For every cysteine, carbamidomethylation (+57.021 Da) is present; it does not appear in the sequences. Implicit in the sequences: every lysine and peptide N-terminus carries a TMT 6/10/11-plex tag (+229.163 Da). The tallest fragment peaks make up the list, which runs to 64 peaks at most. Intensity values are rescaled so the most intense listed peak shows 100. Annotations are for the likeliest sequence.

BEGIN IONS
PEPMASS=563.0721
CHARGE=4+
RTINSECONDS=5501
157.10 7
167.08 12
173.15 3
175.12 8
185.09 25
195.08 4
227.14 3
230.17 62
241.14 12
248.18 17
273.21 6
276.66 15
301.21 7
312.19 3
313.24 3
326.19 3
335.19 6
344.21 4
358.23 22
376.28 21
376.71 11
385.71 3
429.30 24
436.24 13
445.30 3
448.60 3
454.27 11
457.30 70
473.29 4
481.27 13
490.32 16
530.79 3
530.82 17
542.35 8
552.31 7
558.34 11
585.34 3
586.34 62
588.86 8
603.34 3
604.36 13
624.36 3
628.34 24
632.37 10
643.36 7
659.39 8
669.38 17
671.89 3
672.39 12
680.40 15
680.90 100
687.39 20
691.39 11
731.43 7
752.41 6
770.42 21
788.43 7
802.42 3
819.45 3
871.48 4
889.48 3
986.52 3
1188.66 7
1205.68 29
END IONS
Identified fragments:
* 376.28 = y1
* 490.32 = y2
* 604.36 = y3
* 691.39 = y4
* 819.45 = y5
* 588.86 = y6^2
* 632.37 = y7^2
* 680.90 = y8^2
* 454.27 = y8^3
* 731.43 = y9^2
* 301.21 = b1
* 358.23 = b2
* 457.30 = b3
* 586.34 = b4
* 687.39 = b5
* 788.43 = b6
* 889.48 = b7
* 473.29 = y2-NH3
* 802.42 = y5-NH3
* 671.89 = y8-H2O^2
* 672.39 = y8-NH3^2
* 669.38 = b5-H2O
* 770.42 = b6-H2O
* 871.48 = b7-H2O
* 273.21 = a1
* 429.30 = a3
* 558.34 = a4
* 659.39 = a5
* 157.10 = int(GV)
* 167.08 = int(PS-H2O)
* 185.09 = int(PS)
* 445.30 = int(SK)
* 542.35 = int(PSK)
* 230.17 = tag ion
Suggested sequence: AGVETTTPSKQSNNK (99%)
Chemical formula: C87[13C]12H168N23[15N]3O32 | Mass error: -1.7 ppm | Share of listed intensity explained: 71% | Bond coverage: 14 of 14 | Order not fixed by the main ion series: none

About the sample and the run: The sample originates from Homo sapiens. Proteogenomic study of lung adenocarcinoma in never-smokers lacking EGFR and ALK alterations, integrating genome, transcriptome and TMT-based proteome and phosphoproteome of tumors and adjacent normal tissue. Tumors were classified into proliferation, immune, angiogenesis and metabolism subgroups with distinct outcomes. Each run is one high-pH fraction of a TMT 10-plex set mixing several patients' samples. Conditions of this sample: material: lung tissue; clinical group: never-smoker lung adenocarcinoma without EGFR or ALK alteration; extract: tryptic peptides, high-pH reversed-phase fraction, global proteome; fraction: 23. Proteins were digested with trypsin. The measurements used Q Exactive as the mass spectrometer and HCD for fragmentation.